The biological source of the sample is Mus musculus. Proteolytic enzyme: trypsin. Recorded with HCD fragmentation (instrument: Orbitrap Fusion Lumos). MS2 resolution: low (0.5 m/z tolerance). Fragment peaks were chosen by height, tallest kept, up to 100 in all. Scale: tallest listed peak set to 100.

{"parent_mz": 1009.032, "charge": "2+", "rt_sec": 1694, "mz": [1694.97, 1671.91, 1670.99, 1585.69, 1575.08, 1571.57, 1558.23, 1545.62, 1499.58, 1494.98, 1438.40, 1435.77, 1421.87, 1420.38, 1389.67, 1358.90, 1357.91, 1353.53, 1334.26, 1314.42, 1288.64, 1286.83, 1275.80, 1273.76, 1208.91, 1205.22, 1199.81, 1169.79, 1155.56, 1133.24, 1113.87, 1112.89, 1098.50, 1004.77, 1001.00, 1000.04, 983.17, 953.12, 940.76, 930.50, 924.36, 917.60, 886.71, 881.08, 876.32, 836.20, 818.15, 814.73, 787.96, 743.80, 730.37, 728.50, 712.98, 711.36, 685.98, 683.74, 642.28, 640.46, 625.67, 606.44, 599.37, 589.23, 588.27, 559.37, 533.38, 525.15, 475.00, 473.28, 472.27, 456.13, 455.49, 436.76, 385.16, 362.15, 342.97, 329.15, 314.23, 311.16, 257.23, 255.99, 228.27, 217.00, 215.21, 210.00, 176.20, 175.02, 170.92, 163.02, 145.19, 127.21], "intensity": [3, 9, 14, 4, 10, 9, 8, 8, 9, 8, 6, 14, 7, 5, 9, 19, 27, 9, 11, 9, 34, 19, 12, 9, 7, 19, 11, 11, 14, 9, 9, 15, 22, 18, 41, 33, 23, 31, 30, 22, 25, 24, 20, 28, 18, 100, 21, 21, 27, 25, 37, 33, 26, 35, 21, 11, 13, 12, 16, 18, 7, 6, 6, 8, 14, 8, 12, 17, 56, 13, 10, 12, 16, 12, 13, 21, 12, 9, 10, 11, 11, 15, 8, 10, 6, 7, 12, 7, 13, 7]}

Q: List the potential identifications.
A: ASSTPSEASSTALVQKPVTR
Estimated confidence: 99%

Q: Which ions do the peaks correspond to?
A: 175.02 is y1; 228.27 is b3-H2O; 329.15 is b4-H2O; 472.27 is y4; 473.28 is y4 M+1; 642.28 is b7-H2O; 728.50 is y6; 836.20 is y16²⁺; 886.71 is y17²⁺; 940.76 is y8; 1000.04 is prec-H2O²⁺; 1001.00 is prec-NH3²⁺; 1112.89 is y10; 1113.87 is y10 M+1; 1199.81 is y11; 1286.83 is y12; 1357.91 is y13; 1358.90 is y13 M+1; 1670.99 is y16; 1671.91 is y16 M+1

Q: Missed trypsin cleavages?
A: Count: 0.

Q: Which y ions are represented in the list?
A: y1, y4, y6, y8, y10, y11, y12, y13, y16 and y17.

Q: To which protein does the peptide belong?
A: Melanoma-associated antigen H1 (Mageh1, Q9NWG9), residues 61 to 80.

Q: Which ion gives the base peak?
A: It is y16²⁺ at m/z 836.20: the last 16 residues (PSEASSTALVQKPVTR), charge 2+.